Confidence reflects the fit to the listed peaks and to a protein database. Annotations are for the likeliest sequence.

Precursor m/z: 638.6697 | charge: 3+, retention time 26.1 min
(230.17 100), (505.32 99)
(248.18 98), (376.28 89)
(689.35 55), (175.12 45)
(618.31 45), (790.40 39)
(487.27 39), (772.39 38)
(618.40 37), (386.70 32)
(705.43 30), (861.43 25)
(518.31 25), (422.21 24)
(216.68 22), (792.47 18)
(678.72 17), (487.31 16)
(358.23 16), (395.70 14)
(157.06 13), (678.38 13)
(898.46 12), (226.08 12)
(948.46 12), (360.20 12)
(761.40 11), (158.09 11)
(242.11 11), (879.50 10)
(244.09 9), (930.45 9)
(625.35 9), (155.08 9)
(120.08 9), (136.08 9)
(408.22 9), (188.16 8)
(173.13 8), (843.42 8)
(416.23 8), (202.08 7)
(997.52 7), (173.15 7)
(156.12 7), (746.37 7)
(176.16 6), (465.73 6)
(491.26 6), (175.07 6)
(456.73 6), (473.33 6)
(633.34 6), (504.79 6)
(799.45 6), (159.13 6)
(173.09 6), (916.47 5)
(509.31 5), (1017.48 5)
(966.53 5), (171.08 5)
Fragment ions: y1+ +K[+229.1629] = 376.28; y2+ +E = 505.32; y3+ +L = 618.40; y4+ +S = 705.43; y5+ +S = 792.47; y6+ +S = 879.50; y7+ +S = 966.53; b1+ +[+229.1629]-Q = 358.23; b2+ +E = 487.27; b7+ = 948.46; y2-H2O+ = 487.31; b7-H2O+ = 930.45; b8-H2O+ = 1017.48; intact tag = 230.17
Best match: [+229.1629]-QEM[+15.9949]ATAASSSSLEK[+229.1629]
Confidence in the match: 99%
Could also be: n/a
Molecular formula: C73[13C]8H138N18[15N]2O30S
Calculated monoisotopic mass: 1912.9818 Da
Explained intensity: 39%
Cleavages seen: 9 of 13
Peptide ends: one end was not made by the enzyme

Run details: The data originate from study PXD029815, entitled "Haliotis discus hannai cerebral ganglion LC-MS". Organism: Haliotis discus hannai. Sample details: run type: fraction series; material: cerebral ganglion; time of day: 00:00 (group D) and 12:00 (group L) mixed in TMT set. Protein digestion was performed with trypsin. Spectra from LTQ FT, fragmentation method HCD.